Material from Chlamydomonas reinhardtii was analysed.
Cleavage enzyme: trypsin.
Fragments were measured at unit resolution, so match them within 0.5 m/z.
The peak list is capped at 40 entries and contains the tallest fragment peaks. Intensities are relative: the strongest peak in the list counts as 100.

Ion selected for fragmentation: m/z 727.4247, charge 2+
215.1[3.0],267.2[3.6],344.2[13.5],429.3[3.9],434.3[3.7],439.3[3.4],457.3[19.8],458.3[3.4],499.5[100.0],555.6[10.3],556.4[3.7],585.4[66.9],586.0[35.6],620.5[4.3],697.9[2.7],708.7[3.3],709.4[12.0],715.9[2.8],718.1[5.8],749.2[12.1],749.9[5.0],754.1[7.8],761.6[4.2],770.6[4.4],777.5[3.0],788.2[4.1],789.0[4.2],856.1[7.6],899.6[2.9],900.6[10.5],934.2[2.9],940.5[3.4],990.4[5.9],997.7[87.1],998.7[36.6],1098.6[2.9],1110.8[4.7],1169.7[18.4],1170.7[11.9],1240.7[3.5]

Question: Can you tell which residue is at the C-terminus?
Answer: Arginine (R)

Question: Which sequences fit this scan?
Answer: {"TLELPPFTPVALR": "99%"}

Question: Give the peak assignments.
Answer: 215.1: b2, 344.2: b3, 429.3: a4, 439.3: b4-H2O, 457.3: b4, 499.5: y9^2+, 555.6: y5, 620.5: y11^2+, 899.6: b8, 900.6: y8, 997.7: y9, 998.7: y9 iso1, 1110.8: y10

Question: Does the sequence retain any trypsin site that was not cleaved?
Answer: The peptide contains none.

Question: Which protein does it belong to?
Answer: Methyltransferase FkbM domain-containing protein (CHLRE_01g031700v5, A0A2K3E6R9), residues 59 to 71.

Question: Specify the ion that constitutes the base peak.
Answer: For m/z 499.5, the assignment is y9^2+: the last 9 residues (PPFTPVALR), charge 2+.

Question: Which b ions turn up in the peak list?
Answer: b2, b3, b4 and b8.